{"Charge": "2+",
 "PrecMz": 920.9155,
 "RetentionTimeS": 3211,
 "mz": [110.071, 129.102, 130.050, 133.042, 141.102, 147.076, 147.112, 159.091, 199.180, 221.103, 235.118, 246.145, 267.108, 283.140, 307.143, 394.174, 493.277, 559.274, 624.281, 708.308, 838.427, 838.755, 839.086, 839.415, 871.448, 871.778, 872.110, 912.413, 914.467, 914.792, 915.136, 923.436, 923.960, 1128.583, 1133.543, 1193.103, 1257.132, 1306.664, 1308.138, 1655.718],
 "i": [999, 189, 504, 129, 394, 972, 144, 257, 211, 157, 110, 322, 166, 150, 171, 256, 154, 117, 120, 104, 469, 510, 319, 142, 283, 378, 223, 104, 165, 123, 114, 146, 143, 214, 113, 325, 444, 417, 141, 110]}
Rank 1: KPGQNFM[+57.0215]C[+57.0215]LWQSC[+57.0215]K
P(correct): 20%
Other contenders: K[+57.0215]PGQNFMC[+57.0215]LWQSC[+57.0215]K (10%)
The peaks do not settle the modification site.
Observed mass: 1839.816 Da
Identified fragments (first sequence): y1-H2O (129.102), imm(C(cam)) (133.042), y1 (147.112), imm(W) (159.091), y2 (307.143), y3 (394.174), y5 (708.308)

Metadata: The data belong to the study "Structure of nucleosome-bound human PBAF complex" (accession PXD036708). Source species: Homo sapiens. The sample: strain: Expi293F; material: purified recombinant PBAF complex bound to acetylated nucleosome; treatment: DSS cross-linking with ADP-BeF3. Proteins were cut into peptides with trypsin. Instrument and fragmentation method: Q Exactive, HCD.